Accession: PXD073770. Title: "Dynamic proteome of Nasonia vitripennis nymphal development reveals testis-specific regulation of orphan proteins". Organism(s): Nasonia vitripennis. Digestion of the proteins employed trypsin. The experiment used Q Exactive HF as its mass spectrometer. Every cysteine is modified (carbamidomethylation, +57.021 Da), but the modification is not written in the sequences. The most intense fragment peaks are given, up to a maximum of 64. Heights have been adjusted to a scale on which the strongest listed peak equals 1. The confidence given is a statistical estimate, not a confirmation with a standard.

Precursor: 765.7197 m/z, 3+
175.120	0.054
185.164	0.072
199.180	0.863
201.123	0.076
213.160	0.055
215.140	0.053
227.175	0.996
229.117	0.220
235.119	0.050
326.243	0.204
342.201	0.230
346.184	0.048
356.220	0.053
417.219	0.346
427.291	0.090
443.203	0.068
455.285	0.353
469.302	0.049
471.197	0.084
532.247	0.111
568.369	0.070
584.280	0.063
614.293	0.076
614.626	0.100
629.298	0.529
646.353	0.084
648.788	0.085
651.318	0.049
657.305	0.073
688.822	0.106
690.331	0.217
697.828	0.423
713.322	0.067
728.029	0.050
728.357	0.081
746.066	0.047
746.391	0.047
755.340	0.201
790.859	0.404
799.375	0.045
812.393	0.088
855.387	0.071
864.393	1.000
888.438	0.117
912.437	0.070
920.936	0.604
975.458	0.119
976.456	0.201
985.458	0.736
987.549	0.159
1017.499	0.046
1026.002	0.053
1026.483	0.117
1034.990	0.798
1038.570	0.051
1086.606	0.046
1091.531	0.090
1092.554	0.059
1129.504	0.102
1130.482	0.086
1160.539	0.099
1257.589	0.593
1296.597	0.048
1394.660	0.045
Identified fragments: y1 at 175.120, y4 at 346.184, y5 at 417.219, y6 at 532.247, y12 at 975.458, y14 at 1160.539, y15 at 1257.589, y15++ at 629.298, y16 at 1394.660, y16++ at 697.828, y17++ at 755.340, y18++ at 790.859, y19++ at 864.393, y20++ at 920.936, y21++ at 985.458, y21+++ at 657.305, y22++ at 1034.990, y22+++ at 690.331, y23++ at 1091.531, y23+++ at 728.029, b2 at 227.175, b3 at 326.243, b4 at 455.285, b5 at 568.369, y16-H2O++ at 688.822, y19-H2O++ at 855.387, y21-H2O++ at 976.456, y22-NH3++ at 1026.483, a2 at 199.180, a4 at 427.291, internal LV-CO at 185.164, internal VE-CO at 201.123, internal LV at 213.160, internal VE at 229.117, internal HP at 235.119, internal LVE at 342.201, internal FADH at 471.197, y23+++ isotope at 728.357
Sequence: LLVEIFADHPGQSGGGGKDAGGGR - 0.99
Modified residues: none
Calculated mass: 2294.1404 Da
Precursor mass error: -1.3 ppm
Share of listed intensity explained: 85%
Bonds covered: 15 of 23